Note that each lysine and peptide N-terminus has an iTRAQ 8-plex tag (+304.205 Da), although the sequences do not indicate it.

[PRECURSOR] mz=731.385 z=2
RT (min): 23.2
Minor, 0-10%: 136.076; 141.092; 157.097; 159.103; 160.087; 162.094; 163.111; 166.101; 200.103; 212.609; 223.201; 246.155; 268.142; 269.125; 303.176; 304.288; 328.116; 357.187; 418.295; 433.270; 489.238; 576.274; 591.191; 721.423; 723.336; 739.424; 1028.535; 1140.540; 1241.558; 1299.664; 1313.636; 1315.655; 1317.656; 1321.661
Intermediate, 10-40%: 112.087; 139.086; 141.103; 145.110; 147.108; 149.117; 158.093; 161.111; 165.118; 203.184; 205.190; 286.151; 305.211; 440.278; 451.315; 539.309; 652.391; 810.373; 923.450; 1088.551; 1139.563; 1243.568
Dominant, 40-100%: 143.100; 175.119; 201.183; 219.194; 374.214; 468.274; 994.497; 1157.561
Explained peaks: 374.214 is y(3), 175.119 is y(1), 468.274 is b(1), 994.497 is y(9), 539.309 is b(2), 810.373 is y(7), 305.211 is whole tag, 923.450 is y(8), 440.278 is a(1), 652.391 is b(3), 1088.551 is b(7), 286.151 is y(2)-NH3, 158.093 is y(1)-NH3, 112.087 is imm(R-NH3), 576.274 is y(5), 136.076 is imm(Y), 723.336 is y(6), 200.103 is AQ internal, 721.423 is b(4)-H2O, 303.176 is y(2), 739.424 is b(4), 489.238 is y(4), 357.187 is y(3)-NH3
Proposed peptide: YALSFSDAQR
Reliability: 99%
Other possibilities: -
Mods: only the fixed ones
Backbone bonds with an ion: 9 of 9
Precursor neutral mass: 1460.755 Da

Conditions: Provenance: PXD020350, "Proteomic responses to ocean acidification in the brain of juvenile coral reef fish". The sample derives from Acanthochromis polyacanthus. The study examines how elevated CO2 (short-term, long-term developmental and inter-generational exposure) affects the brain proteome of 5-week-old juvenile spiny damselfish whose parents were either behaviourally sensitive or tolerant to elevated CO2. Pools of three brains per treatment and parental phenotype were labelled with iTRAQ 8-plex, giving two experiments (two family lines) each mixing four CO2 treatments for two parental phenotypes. The sample: material: whole brain; time: juvenile, 5 weeks old; extract: protein, tryptic peptides, SCX fractionated; mixed channels: control and elevated CO2 (short-term, long-term, inter-generational) for sensitive and tolerant parental phenotypes. The protein sample was treated with trypsin for digestion. MS used: Q Exactive HF.